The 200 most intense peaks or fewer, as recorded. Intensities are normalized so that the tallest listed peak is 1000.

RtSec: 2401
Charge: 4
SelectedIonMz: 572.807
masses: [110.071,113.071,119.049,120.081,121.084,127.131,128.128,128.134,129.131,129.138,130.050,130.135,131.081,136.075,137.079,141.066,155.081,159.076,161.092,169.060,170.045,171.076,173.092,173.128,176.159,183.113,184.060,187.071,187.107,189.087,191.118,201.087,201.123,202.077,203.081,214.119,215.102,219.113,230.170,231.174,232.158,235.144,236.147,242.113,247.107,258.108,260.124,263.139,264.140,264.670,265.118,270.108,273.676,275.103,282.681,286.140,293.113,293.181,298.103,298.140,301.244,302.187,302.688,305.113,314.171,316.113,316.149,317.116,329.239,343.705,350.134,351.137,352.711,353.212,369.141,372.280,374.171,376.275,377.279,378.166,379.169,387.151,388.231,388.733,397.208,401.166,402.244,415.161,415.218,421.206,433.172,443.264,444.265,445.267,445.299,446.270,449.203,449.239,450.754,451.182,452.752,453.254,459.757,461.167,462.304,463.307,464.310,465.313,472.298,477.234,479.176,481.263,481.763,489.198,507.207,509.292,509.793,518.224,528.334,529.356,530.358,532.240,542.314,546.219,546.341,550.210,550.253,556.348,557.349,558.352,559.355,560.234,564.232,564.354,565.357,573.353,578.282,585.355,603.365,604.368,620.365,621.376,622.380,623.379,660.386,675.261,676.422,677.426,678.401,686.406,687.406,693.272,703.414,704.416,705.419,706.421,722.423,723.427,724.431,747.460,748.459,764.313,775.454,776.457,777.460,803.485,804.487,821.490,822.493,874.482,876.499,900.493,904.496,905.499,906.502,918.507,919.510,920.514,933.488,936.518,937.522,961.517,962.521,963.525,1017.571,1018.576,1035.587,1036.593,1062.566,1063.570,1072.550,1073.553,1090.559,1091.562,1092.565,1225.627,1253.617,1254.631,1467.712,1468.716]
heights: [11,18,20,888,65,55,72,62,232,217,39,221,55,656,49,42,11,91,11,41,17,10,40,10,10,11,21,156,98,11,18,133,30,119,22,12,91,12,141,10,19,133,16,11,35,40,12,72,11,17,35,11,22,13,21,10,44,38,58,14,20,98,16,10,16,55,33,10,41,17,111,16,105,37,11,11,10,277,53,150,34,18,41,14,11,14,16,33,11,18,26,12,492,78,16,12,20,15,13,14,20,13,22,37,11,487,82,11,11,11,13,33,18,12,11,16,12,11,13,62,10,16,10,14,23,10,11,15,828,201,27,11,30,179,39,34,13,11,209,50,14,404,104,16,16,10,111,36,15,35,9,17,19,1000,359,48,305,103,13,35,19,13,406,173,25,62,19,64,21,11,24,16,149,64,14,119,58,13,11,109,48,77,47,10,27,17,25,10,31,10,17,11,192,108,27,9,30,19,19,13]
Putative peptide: [TMT6plex]-VDLFAEGEYVDVTGTSK[TMT6plex]
Probability correct: 0.99
Modified residues: a TMT 6/10/11-plex tag on the N-terminus and a TMT 6/10/11-plex tag on K17
Monoisotopic mass: 2287.1989 Da
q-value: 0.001
From protein: Large ribosomal subunit protein uL3 (rplC, A0A411DNP4)
Observed mass: 2287.199 Da
Fragment annotation:
| m/z | ion |
|---|---|
| 376.275 | y1 |
| 463.307 | y2 |
| 232.158 | y2++ |
| 564.354 | y3 |
| 282.681 | y3++ |
| 621.376 | y4 |
| 722.423 | y5 |
| 821.490 | y6 |
| 936.518 | y7 |
| 1035.587 | y8 |
| 329.239 | b1 |
| 444.265 | b2 |
| 557.349 | b3 |
| 704.416 | b4 |
| 775.454 | b5 |
| 904.496 | b6 |
| 961.517 | b7 |
| 1090.559 | b8 |
| 1253.617 | b9 |
| 1467.712 | b11 |
| 445.299 | y2-H2O |
| 546.341 | y3-H2O |
| 273.676 | y3-H2O++ |
| 603.365 | y4-H2O |
| 302.187 | y4-H2O++ |
| 352.711 | y5-H2O++ |
| 803.485 | y6-H2O |
| 402.244 | y6-H2O++ |
| 918.507 | y7-H2O |
| 459.757 | y7-H2O++ |
| 1017.571 | y8-H2O |
| 509.292 | y8-H2O++ |
| 686.406 | b4-H2O |
| 1072.550 | b8-H2O |
| 301.244 | a1 |
| 529.356 | a3 |
| 676.422 | a4 |
| 747.460 | a5 |
| 876.499 | a6 |
| 1062.566 | a8 |
| 1225.627 | a9 |
| 131.081 | int(TG-CO) |
| 141.066 | int(TG-H2O) |
| 159.076 | int(TG) |
| 161.092 | int(TS-CO) |
| 169.060 | int(EG-H2O) |
| 171.076 | int(TS-H2O) |
| 173.092 | int(AE-CO) |
| 173.128 | int(VT-CO) |
| 183.113 | int(VT-H2O) |
| 187.071 | int(EG) |
| 187.107 | int(VD-CO) |
| 189.087 | int(TS) |
| 191.118 | int(FA-CO) |
| 201.087 | int(AE) |
| 201.123 | int(VT) |
| 215.102 | int(VD) |
| 219.113 | int(FA) |
| 235.144 | int(YV-CO) |
| 242.113 | int(TGT-H2O) |
| 258.108 | int(AEG) |
| 260.124 | int(TGT) |
| 263.139 | int(YV) |
| 265.118 | int(EY-CO) |
| 275.103 | int(EY-H2O) |
| 293.113 | int(EY) |
| 298.103 | int(EGE-H2O) |
| 298.140 | int(DVT-H2O) |
| 314.171 | int(VDV) |
| 316.113 | int(EGE) |
| 316.149 | int(DVT) |
| 350.134 | int(GEY) |
| 378.166 | int(YVD) |
| 387.151 | int(AEGE) |
| 415.218 | int(VDVT) |
| 449.203 | int(GEYV) |
| 477.234 | int(YVDV) |
| 479.176 | int(EGEY) |
| 507.207 | int(EYVD) |
| 120.081 | imm(F) |
| 136.075 | imm(Y) |
| 230.170 | cleaved tag |
| 127.131 | reporter ion |
| 128.128 | reporter ion |
| 128.134 | reporter ion |
| 129.131 | reporter ion |
| 129.138 | reporter ion |
| 130.135 | reporter ion |
| 121.084 | imm(F) iso1 |
| 137.079 | imm(Y) iso1 |
| 231.174 | cleaved tag iso1 |
| 236.147 | int(YV-CO) iso1 |
| 264.140 | int(YV) iso1 |
| 302.688 | y4-H2O++ iso1 |
| 317.116 | int(EGE) iso1 |
| 351.137 | int(GEY) iso1 |
| 353.212 | y5-H2O++ iso1 |
| 377.279 | y1 iso1 |
| 379.169 | int(YVD) iso1 |
| 445.267 | b2 iso1 |
| 446.270 | b2 iso2 |
| 464.310 | y2 iso1 |
| 465.313 | y2 iso2 |
| 509.793 | y8-H2O++ iso1 |
| 530.358 | a3 iso1 |
| 558.352 | b3 iso1 |
| 559.355 | b3 iso2 |
| 565.357 | y3 iso1 |
| 604.368 | y4-H2O iso1 |
| 622.380 | y4 iso1 |
| 623.379 | y4 iso2 |
| 677.426 | a4 iso1 |
| 687.406 | b4-H2O iso1 |
| 705.419 | b4 iso1 |
| 706.421 | b4 iso2 |
| 723.427 | y5 iso1 |
| 724.431 | y5 iso2 |
| 748.459 | a5 iso1 |
| 776.457 | b5 iso1 |
| 777.460 | b5 iso2 |
| 804.487 | y6-H2O iso1 |
| 822.493 | y6 iso1 |
| 905.499 | b6 iso1 |
| 906.502 | b6 iso2 |
| 919.510 | y7-H2O iso1 |
| 920.514 | y7-H2O iso2 |
| 937.522 | y7 iso1 |
| 962.521 | b7 iso1 |
| 963.525 | b7 iso2 |
| 1018.576 | y8-H2O iso1 |
| 1036.593 | y8 iso1 |
| 1063.570 | a8 iso1 |
| 1073.553 | b8-H2O iso1 |
| 1091.562 | b8 iso1 |
| 1092.565 | b8 iso2 |
| 1254.631 | b9 iso1 |
| 1468.716 | b11 iso1 |

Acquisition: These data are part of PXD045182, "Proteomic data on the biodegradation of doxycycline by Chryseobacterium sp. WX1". Organism(s): Chryseobacterium sp. P567. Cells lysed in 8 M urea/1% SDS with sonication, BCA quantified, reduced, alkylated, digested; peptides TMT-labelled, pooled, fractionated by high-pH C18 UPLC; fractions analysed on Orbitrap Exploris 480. Sample details: strain: WX1; material: cells; time: 24 h; medium: doxycycline degradation medium. Proteins were digested with trypsin. Precursors were fragmented using HCD; instrument: Orbitrap Exploris 480.